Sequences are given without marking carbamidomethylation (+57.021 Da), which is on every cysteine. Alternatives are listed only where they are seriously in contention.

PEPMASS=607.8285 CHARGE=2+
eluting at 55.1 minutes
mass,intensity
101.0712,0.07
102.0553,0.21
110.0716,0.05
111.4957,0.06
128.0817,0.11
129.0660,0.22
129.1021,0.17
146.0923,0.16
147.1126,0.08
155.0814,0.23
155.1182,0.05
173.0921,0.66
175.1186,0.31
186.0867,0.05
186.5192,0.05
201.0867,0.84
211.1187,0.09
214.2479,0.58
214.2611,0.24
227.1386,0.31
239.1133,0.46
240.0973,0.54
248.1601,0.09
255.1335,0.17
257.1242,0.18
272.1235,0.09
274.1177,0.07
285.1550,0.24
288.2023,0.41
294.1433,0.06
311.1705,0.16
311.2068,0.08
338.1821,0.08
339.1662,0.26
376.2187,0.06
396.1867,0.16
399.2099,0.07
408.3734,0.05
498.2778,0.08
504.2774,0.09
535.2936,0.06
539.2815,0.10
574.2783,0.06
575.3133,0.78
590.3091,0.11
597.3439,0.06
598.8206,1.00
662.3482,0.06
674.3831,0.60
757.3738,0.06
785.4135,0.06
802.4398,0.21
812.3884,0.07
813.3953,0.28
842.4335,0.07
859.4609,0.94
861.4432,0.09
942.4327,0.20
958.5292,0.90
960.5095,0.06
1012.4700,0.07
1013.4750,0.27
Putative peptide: QQVGQVASEIR (confident, 99%)
Chemical formula: C50H87N17O18; Precursor mass error: +0.8 ppm; Intensity explained: 54%; Bond coverage: 8 of 10; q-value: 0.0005; Source protein: Large ribosomal subunit protein uL6 (rplF, B9L6L8); Neutral mass: 1213.642 Da; Order not fixed by the main ion series: S8-E9
Annotated peaks:
101.0712  a1
102.0553  immonium E
175.1186  y1
186.0867  internal GQ
239.1133  b2-H2O
240.0973  b2-NH3
257.1242  b2
285.1550  internal QVG
288.2023  y2
338.1821  b3-H2O
339.1662  b3-NH3
396.1867  b4-NH3
504.2774  y4
575.3133  y5
598.8206  p-H2O²⁺
674.3831  y6
785.4135  y7-NH3
802.4398  y7
842.4335  y8-NH3
859.4609  y8
958.5292  y9
Apparently also in the isolation window: AEAESWYQTK (2+), giving y1 147.1126, b2 201.0867, y2 248.1601, b3 272.1235, y3 376.2187, y4 539.2815, y6 812.3884, y8 1012.4700

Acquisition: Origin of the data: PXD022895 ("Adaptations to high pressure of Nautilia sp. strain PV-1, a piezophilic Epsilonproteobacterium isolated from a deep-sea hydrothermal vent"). The sample is from Nautilia sp. PV-1. The digesting enzyme was trypsin. Which instrument? Q Exactive HF.